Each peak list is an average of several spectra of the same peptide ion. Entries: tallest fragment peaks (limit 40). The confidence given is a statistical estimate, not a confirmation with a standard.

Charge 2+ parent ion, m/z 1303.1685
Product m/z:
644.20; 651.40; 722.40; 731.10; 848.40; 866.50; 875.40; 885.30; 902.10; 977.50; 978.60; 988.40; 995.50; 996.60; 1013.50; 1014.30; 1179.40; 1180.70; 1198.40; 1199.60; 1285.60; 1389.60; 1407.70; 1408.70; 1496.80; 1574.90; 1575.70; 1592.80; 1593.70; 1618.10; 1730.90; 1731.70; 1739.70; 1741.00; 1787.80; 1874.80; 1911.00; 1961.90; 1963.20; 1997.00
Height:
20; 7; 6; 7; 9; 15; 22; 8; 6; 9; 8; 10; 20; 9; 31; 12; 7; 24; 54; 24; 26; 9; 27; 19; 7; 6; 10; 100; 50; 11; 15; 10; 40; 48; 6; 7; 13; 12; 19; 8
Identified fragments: y(5) (644.20), y(6) (731.10), y(8) (875.40), y(9) (988.40), y(11) (1198.40), y(15) (1592.80), y(16) (1739.70), y(19) (1997.00), b(8) (866.50), b(9) (1013.50), b(13) (1407.70), b(16) (1730.90), b(17) (1787.80), b(18) (1874.80), b(19) (1961.90), y(15)-H2O (1574.90), y(15)-NH3 (1575.70), b(8)-H2O (848.40), b(9)-H2O (995.50), b(11)-H2O (1179.40), b(13)-H2O (1389.60), b(9)-H2O M+1 (996.60), y(11) M+1 (1199.60), y(15) M+1 (1593.70)
Candidate sequences:
  FVYQASGLFPSPIPLLGSSPENER, strong
PTMs: none
Elemental formula: C120H181N29O36
Explained intensity: 69%
Bonds covered: 9 of 23
Species: Schizosaccharomyces pombe

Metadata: The sample under study is from Schizosaccharomyces pombe. The fragments were produced by CID. Fragments were measured at unit resolution, so match them within 0.5 m/z.